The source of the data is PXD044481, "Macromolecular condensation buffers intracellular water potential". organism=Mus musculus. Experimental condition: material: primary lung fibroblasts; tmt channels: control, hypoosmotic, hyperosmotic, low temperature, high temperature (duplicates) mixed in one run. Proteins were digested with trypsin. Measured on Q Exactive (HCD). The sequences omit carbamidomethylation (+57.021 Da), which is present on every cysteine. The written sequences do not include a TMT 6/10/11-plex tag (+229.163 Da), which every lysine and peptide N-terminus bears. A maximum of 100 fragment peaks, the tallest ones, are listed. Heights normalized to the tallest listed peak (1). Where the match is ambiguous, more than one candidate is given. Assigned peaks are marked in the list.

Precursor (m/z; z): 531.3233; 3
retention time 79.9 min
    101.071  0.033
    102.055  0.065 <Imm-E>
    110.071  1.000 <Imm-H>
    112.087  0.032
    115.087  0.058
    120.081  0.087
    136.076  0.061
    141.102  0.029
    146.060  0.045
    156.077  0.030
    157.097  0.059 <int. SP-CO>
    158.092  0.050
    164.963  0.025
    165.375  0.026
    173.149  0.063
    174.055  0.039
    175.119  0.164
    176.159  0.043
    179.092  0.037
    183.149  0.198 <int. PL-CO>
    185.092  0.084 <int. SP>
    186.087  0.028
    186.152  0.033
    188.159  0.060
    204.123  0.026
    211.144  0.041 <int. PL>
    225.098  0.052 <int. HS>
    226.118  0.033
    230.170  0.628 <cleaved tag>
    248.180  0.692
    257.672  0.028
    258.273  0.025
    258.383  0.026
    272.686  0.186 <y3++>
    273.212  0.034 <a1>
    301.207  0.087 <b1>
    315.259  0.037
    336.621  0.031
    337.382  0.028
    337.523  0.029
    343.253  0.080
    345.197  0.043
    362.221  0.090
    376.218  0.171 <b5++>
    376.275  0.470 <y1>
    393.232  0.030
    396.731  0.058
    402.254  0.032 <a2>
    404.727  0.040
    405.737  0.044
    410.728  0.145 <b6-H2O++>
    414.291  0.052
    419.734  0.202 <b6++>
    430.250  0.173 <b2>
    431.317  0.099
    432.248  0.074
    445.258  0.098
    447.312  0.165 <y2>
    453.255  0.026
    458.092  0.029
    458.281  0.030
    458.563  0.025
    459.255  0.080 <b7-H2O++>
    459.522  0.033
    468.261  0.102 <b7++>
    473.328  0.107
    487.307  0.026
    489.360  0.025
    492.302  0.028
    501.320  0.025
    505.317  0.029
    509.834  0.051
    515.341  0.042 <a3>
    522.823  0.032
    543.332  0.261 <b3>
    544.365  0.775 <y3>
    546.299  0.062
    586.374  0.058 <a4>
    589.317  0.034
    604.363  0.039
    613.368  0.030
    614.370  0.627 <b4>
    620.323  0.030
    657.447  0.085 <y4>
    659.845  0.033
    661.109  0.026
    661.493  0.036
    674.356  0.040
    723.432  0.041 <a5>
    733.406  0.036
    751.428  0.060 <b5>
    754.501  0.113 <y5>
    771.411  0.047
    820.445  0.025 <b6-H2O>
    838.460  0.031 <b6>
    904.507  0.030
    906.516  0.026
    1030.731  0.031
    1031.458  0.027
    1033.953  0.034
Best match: AELAHSPLPAK (confident, 99%)
Modified residues: only the fixed ones
Formula: C67[13C]8H124N16[15N]2O19
Calculated mass: 1590.9499 Da
Precursor error: -1.2 ppm
Bond coverage: 10 of 10
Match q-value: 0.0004
Protein: Matrix remodeling-associated protein 8 (Mxra8, Q9DBV4)
Residues: 418-428